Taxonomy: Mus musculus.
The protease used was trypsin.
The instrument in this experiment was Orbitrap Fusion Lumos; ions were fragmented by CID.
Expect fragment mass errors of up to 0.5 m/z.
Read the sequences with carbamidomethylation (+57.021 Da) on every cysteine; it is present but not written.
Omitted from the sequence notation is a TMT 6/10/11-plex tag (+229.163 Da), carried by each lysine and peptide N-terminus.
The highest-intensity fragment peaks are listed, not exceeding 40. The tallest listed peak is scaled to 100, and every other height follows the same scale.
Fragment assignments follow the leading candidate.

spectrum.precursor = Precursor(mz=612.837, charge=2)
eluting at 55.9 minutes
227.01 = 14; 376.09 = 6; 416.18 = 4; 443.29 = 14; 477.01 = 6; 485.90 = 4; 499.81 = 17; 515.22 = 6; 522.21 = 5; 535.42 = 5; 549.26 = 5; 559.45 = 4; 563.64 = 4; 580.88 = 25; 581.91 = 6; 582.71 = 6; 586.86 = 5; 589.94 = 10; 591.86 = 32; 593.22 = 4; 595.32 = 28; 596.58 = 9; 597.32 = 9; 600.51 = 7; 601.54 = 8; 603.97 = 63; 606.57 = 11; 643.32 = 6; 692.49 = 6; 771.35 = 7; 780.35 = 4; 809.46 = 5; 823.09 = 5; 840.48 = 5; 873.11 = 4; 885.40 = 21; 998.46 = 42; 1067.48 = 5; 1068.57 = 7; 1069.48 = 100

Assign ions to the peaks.
227.01 y2 +AH
809.46 y7
416.18 b1 +W
515.22 b2 +V
643.32 b3 +Q
771.35 b4 +Q
885.40 b5 +N
998.46 b6 +I
1069.48 b7 +A
603.97 precursor-H2O^2+

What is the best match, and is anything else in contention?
{"WVQQNIAH": 0.99}

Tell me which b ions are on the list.
b1, b2, b3, b4, b5, b6 and b7.

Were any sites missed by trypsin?
It has none.

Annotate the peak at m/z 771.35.
The ion observed at m/z 771.35 is b4. It represents the first 4 residues (WVQQ), charge 1+.

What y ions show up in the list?
y2 and y7.